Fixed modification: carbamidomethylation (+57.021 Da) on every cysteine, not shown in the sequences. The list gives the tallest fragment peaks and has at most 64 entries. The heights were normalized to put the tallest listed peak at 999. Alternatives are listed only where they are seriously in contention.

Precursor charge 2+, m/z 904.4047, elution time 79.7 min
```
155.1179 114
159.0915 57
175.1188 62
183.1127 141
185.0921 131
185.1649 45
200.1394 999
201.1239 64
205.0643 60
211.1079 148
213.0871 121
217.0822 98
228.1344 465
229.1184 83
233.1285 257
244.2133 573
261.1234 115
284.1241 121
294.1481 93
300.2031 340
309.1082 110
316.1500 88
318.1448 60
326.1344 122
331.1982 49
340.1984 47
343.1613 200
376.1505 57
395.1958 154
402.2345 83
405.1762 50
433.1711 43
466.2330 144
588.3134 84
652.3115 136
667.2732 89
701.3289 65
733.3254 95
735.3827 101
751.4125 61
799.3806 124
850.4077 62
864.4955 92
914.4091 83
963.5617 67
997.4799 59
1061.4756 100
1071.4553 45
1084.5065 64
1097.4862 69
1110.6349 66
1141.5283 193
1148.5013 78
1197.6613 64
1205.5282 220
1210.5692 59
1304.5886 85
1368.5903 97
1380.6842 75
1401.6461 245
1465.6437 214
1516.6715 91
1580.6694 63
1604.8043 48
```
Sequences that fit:
- NIDPYGSFDFWATM(+15.99)K (confidence 0.99)
Mods: oxidation on M14 | Formula: C84H114N18O25S | Calculated monoisotopic mass: 1806.7923 Da | Error: +1.4 ppm | Cleavages seen: 12 of 14 | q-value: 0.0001 | Protein match: Uncharacterized protein (EHI_164800, C4M1X3) | Protein positions: 553-567 | Protein's organism: Entamoeba histolytica | Neutral mass: 1806.795 Da | Order taken from the database: N1-I2, M14-K15
Peak annotations:
ion	m/z
y_2	294.1481
y_3	395.1958
y_4	466.2330
y_5	652.3115
y_6	799.3806
y_7	914.4091
y_8	1061.4756
y_9	1148.5013
y_10	1205.5282
y_11	1368.5903
y_12	1465.6437
y_12^2+	733.3254
y_13	1580.6694
b_2	228.1344
b_3	343.1613
y_3-64	331.1982
y_4-64	402.2345
y_5-64	588.3134
y_6-64	735.3827
y_7-64	850.4077
y_8-64	997.4799
y_9-64	1084.5065
y_10-64	1141.5283
y_11-64	1304.5886
y_12-64	1401.6461
y_12-64^2+	701.3289
y_13-64	1516.6715
b_2-17	211.1079
b_3-17	326.1344
a_2	200.1394
int(DP-28)	185.0921
int(ID-28)	201.1239
int(DP)	213.0871
int(ID)	229.1184
int(PY-28)	233.1285
int(PY)	261.1234
int(PYG)	318.1448
int(DPY)	376.1505
int(PYGS)	405.1762
int(DPYG)	433.1711
int(PYGSFD)	667.2732
imm W	159.0915
Likely also present: SEVLGLIEQNSDMFVK, 2+, precursor 904.96. Ions: b_2 217.0822, b_3 316.1500, y_9 1097.4862, y_10 1210.5692, y_12 1380.6842

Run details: Taxon: Entamoeba histolytica HM-1:IMSS. Sample details: strain: HM-1:IMSS; material: trophozoites; genotype: empty vector (pEhEx-HA mock); treatment: DSP crosslinking; medium: BIS medium; extract: anti-HA co-immunoprecipitation eluate. Digestion: trypsin. Instrument used: Orbitrap Fusion Lumos.